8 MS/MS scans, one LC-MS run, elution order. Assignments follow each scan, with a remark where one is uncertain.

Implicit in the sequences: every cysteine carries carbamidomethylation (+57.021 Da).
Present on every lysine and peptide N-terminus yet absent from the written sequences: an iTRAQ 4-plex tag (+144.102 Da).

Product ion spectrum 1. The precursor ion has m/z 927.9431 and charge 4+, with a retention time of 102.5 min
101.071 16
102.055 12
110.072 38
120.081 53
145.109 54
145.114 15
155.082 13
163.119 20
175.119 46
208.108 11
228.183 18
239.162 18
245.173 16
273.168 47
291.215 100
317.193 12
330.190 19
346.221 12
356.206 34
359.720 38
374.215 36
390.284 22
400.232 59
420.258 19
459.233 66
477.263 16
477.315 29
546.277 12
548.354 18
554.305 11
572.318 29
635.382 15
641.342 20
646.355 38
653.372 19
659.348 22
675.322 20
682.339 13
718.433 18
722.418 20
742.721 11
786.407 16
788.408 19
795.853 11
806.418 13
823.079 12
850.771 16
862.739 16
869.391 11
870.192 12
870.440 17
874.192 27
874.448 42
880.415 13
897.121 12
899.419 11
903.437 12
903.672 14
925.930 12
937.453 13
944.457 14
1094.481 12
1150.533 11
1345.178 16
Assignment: QADLSFS(ph)S(ph)PVEMKNEKSEEEQSSASVK at M+1
Confidence: 55%
Other candidates: QADLSFSS(ph)PVEMKNEKS(ph)EEEQSSASVK at M+1 (confidence 25%); other (confidence 20%)
Positional isomers that this scan does not fully resolve.
Fragment ions for the leading candidate: 291.215 y1 | 459.233 b3 | 145.109 tag ion | 120.081 imm. F | 273.168 b1 | 477.315 y3 | 572.318 b4 | 659.348 b5 | 390.284 y2 | 722.418 y6 | 641.342 b5-H2O | 788.408 b6-H2O | 239.162 y3++ | 548.354 y4 | 245.173 a1 | 101.071 imm. Q | 635.382 y5 | 806.418 b6 | 546.277 y9-NH3++ | 102.055 imm. E | 554.305 b4-H2O

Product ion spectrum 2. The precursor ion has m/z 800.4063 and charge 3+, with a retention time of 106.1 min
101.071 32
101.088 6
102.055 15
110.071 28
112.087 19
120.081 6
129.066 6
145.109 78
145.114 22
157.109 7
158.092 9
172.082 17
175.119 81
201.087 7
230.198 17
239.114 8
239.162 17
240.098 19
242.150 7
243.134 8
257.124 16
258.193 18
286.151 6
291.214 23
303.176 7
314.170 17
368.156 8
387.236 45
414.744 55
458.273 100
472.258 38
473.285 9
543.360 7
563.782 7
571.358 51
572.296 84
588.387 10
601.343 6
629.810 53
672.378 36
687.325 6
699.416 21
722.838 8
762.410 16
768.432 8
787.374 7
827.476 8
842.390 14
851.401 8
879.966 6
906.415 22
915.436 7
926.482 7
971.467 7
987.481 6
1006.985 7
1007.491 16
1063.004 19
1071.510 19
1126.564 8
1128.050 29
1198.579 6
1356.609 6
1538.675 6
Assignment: IQ(deam)ALQQQADDAEDRAQGLQR
Confidence: 99%
Other candidates: none close
Molecular formula: C95[13C]3H163N32[15N]O37
Cleavages seen: 17 of 19
Organism: Mus musculus
Fragment ions: 458.273 b3 | 572.296 y10++ | 175.119 y1 | 145.109 tag ion | 414.744 y7++ | 629.810 y11++ | 571.358 b4 | 387.236 b2 | 472.258 y8++ | 672.378 y6 | 101.071 imm. Q | 906.415 y16-NH3++ | 699.416 b5 | 1071.510 y19++ | 112.087 imm. R-NH3 | 1063.004 y19-NH3++ | 258.193 b1 | 230.198 a1 | 314.170 Q(deam)AL internal | 1007.491 y18++ isotope | 257.124 QQ internal | 102.055 imm. E | 842.390 y15-NH3++ | 473.285 y4 | 158.092 y1-NH3 | 827.476 b6 | 722.838 y13++ | 1126.564 y10-NH3 | 201.087 Q(deam)A internal | 563.782 y10-NH3++ | 543.360 a4 | 242.150 LQ internal | 971.467 y17++ | 1006.985 y18++ | 157.109 y1-H2O | 303.176 y2 | 926.482 y8-NH3 | 286.151 y2-NH3 | 601.343 y5 | 1356.609 y12-NH3 | 687.325 y12++

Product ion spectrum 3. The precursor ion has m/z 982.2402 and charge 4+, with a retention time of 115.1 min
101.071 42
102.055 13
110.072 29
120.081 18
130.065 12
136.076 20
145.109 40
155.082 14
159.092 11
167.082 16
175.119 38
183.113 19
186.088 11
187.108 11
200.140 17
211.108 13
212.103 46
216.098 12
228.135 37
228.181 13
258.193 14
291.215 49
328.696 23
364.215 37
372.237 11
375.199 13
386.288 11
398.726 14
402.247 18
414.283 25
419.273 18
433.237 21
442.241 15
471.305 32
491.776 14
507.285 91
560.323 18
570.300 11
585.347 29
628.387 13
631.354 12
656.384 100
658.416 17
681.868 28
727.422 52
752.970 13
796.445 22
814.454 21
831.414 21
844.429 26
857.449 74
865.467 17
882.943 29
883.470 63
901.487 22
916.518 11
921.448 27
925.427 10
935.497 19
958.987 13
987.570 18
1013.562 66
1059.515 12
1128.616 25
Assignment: IGVGGGAASSVQVQGDNTSDLDFGAVQRGDPEM(ox)EQK at M+2
Confidence: 75%
Other candidates: IGVGGGAASSVQVQGDN(deam)TSDLDFGAVQRGDPEM(ox)EQK at M+1 (confidence 10%); other (confidence 15%)
Either deamidation, or the instrument picked a heavier isotope.
Organism: Mus musculus
Fragment ions for the leading candidate: 656.384 b7 | 857.449 y6-CH4SO | 883.470 b10-H2O | 727.422 b8 | 291.215 y1 | 101.071 imm. Q | 145.109 tag ion | 228.135 GAV internal | 471.305 b4 | 585.347 b6 | 921.448 y6 | 1128.616 b12 | 414.283 b3 | 901.487 b10 | 796.445 b9-H2O | 814.454 b9 | 120.081 imm. F | 419.273 y2 | 402.247 y2-NH3 | 258.193 b1 | 102.055 imm. E | 628.387 a7 | 631.354 y4-CH4SO | 386.288 a3 | 186.088 GGA internal | 925.427 y15-NH3++

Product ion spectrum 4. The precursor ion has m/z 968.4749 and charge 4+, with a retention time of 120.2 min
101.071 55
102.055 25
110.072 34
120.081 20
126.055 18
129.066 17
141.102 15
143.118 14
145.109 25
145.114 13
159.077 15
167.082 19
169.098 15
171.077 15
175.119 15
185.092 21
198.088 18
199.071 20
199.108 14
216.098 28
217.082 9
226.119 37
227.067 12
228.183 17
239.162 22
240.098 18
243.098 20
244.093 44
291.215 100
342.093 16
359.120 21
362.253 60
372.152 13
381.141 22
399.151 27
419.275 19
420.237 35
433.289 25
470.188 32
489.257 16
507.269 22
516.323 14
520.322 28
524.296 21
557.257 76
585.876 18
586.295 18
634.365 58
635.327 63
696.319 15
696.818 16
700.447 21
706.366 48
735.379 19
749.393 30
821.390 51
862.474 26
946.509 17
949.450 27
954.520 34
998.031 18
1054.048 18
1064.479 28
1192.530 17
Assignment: FQSQADQDQQASGLQSPPSRDLS(ph)PTLLDNSAAK at M+2
Confidence: 60%
Other candidates: FQSQADQDQQASGLQSPPSRDLSPT(ph)LLDNSAAK at M+2 (confidence 15%); FQSQADQDQQASGLQSPPS(ph)RDLSPTLLDNSAAK at M+2 (confidence 10%); FQSQADQDQQASGLQS(ph)PPSRDLSPTLLDNSAAK at M+2 (confidence 10%)
Positional isomers that this scan does not fully resolve.
Organism: Mus musculus
Fragment ions for the leading candidate: 291.215 y1 | 635.327 b4 | 362.253 y2 | 634.365 y5 | 101.071 imm. Q | 821.390 b6 | 706.366 b5 | 244.093 DQ internal | 420.237 b2 | 954.520 y17-H3PO4++ | 749.393 y6 | 520.322 y4 | 1064.479 b8 | 216.098 QS internal | 949.450 b7 | 862.474 y7 | 433.289 y3 | 145.109 tag ion | 507.269 b3 | 359.120 DQD internal | 185.092 SP internal | 120.081 imm. F | 167.082 SP-H2O internal | 198.088 QS-H2O internal | 998.031 y18-H3PO4++ | 1192.530 b9 | 489.257 b3-H2O | 159.077 AS internal | 199.108 PT internal | 372.152 QDQ internal

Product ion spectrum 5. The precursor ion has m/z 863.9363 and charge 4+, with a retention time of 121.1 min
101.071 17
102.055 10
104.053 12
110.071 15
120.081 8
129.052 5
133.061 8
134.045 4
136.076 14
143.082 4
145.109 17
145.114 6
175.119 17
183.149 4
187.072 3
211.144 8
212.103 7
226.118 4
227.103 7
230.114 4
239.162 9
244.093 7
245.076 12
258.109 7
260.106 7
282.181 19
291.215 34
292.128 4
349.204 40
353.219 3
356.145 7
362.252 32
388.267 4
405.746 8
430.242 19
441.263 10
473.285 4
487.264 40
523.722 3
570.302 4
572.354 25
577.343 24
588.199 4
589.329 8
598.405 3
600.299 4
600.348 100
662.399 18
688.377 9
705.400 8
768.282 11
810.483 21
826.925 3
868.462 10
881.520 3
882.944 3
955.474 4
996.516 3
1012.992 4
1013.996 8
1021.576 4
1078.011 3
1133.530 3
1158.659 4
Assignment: VADGLPLAASMQEDEQSGRDLQQYQSQAK at M+1
Confidence: 95%
Other candidates: none close
Molecular formula: C139[13C]6H235N41[15N]2O52S
Cleavages seen: 14 of 28
Organism: Mus musculus
Fragment ions: 600.348 b5 | 487.264 b4 | 291.215 y1 | 362.252 y2 | 572.354 a5 | 577.343 y4 | 810.483 b7 | 430.242 b3 | 282.181 PLA internal | 101.071 imm. Q | 145.109 tag ion | 136.076 imm. Y | 245.076 ED internal | 104.053 imm. M | 102.055 imm. E | 868.462 y6 | 688.377 y5-NH3 | 211.144 LP internal | 705.400 y5 | 244.093 ADG internal | 258.109 QE internal | 212.103 AAS-H2O internal | 260.106 MQ internal | 1021.576 b10-H2O | 183.149 LP-CO internal | 230.114 AAS internal | 143.082 AA internal | 292.128 QY internal | 1012.992 y16++ | 955.474 y15++ | 473.285 y3-NH3 | 187.072 AD internal | 881.520 b8 | 353.219 PLAA internal | 826.925 y13++ | 996.516 y7

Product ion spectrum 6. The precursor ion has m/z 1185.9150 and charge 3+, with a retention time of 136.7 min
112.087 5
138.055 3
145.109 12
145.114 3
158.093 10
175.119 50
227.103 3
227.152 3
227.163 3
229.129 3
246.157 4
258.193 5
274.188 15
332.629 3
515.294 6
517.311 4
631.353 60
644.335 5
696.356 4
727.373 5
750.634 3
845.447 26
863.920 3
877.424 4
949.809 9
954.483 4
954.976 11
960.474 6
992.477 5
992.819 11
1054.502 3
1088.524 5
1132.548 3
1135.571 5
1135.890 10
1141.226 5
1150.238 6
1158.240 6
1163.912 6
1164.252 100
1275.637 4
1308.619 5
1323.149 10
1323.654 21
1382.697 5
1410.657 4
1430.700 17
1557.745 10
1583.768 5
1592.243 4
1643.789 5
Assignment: LQEEM(ox)LQREEAESTLQSFRQDVDNASLAR at M+2
Confidence: 75%
Other candidates: LQEEM(ox)LQ(deam)REEAESTLQSFRQDVDNASLAR at M+1 (confidence 5%); LQEEM(ox)LQREEAESTLQ(deam)SFRQDVDNASLAR at M+1 (confidence 5%)
Either deamidation, or the instrument picked a heavier isotope.
Organism: Mus musculus
Fragment ions for the leading candidate: 1164.252 prec-CH4SO+++ isotope | 631.353 y6 | 175.119 y1 | 845.447 y8 | 145.109 tag ion | 954.976 y17++ isotope | 158.093 y1-NH3 | 515.294 b3 | 1163.912 prec-CH4SO+++ | 960.474 y9 | 258.193 b1 | 1382.697 b10-CH4SO | 727.373 b5-CH4SO | 1088.524 y10 | 112.087 imm. R-NH3 | 644.335 b4 | 517.311 y5 | 246.157 y2 | 954.483 y17++ | 696.356 y12++ | 229.129 y2-NH3

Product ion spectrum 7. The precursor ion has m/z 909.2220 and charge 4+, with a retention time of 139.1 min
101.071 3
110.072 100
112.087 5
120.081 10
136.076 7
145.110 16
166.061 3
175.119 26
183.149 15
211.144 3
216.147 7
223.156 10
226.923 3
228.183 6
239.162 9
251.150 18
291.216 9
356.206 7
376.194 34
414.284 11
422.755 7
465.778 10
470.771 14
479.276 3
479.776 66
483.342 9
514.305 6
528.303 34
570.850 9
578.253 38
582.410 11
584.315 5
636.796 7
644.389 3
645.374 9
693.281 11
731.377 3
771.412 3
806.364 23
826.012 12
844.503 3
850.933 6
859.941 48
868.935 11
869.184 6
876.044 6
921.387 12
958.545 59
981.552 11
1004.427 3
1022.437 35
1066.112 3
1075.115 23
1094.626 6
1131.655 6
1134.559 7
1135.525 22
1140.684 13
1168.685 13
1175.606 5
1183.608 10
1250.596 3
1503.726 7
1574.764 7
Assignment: TRLEISNPIPIKVAS(ph)GSDLHLTDIDSDSNR at M+2
Confidence: 55%
Other candidates: TRLEISNPIPIKVASGS(ph)DLHLTDIDSDSNR at M+2 (confidence 45%)
Positional isomers that this scan does not fully resolve.
Organism: Mus musculus
Fragment ions for the leading candidate: 110.072 imm. H | 479.776 b7++ | 958.545 b7 | 578.253 y5 | 1022.437 y9 | 528.303 b8++ | 376.194 y3 | 175.119 y1 | 1075.115 b18-H3PO4++ | 806.364 y7 | 1135.525 y10 | 251.150 LH internal | 145.110 tag ion | 183.149 PI-CO internal | 470.771 b7-H2O++ | 1140.684 a9 | 1168.685 b9 | 826.012 b12++ | 921.387 y8 | 693.281 y6 | 582.410 PIKV internal | 223.156 LH-CO internal | 1183.608 y21-H3PO4++ | 483.342 PIK internal | 636.796 y11++ | 422.755 b6++ | 1131.655 b19-H3PO4++ | 112.087 imm. R-NH3 | 644.389 b4 | 211.144 PI internal | 844.503 b6 | 1004.427 y9-H2O

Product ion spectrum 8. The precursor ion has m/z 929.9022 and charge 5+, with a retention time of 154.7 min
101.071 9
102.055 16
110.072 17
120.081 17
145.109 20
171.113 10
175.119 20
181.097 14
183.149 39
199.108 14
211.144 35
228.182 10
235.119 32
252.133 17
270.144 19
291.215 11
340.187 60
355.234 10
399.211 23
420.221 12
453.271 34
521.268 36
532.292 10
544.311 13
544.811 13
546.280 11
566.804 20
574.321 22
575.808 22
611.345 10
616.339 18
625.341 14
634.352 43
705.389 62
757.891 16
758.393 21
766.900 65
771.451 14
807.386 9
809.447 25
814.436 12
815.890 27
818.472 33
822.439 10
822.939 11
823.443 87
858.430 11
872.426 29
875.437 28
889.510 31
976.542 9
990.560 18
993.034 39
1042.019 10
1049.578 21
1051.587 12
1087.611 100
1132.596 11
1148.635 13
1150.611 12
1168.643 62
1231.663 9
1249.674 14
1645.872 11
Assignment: QGS(ph)FTIDKPSSNIPIELIPHINKQNSSVPTALALTSASR at M+1
Confidence: 90%
Other candidates: QGSFT(ph)IDKPSSNIPIELIPHINKQNSSVPTALALTSASR at M+1 (confidence 10%)
Positional isomers that this scan does not fully resolve.
Molecular formula: C193[13C]9H336N54[15N]3O65P
Cleavages seen: 14 of 38
Organism: Mus musculus
Fragment ions for the leading candidate: 1087.611 y11 | 823.443 b13-H3PO4++ | 766.900 b12-H3PO4++ | 705.389 y7 | 1168.643 y21++ | 340.187 PIE internal | 634.352 y6 | 183.149 IP-CO internal | 993.034 b16-H3PO4++ | 521.268 y5 | 211.144 IP internal | 453.271 IPIE internal | 818.472 y8 | 235.119 PH internal | 889.510 y9 | 872.426 b13++ | 875.437 b7-H3PO4 | 815.890 b12++ | 399.211 b3-H3PO4 | 574.321 b8-H3PO4++ | 1049.578 b17-H3PO4++ | 145.109 tag ion | 175.119 y1 | 270.144 PTA internal | 990.560 y10 | 616.339 y6-H2O | 252.133 y5-H2O++ | 110.072 imm. H | 120.081 imm. F | 102.055 imm. E | 181.097 PT-H2O internal | 199.108 PT internal | 544.811 y11++ isotope | 544.311 y11++ | 1051.587 y19++ | 420.221 y4 | 546.280 b4-H3PO4 | 1645.872 b13-H3PO4 | 171.113 PT-CO internal | 1042.019 b16++ | 101.071 imm. Q

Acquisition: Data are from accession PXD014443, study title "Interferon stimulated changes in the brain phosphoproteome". Material from Mus musculus was analysed. Recorded for this sample: material: primary astrocytes; extract: singly phosphorylated peptides; fraction: 2. Digestion enzyme: trypsin. Data acquired on Q Exactive.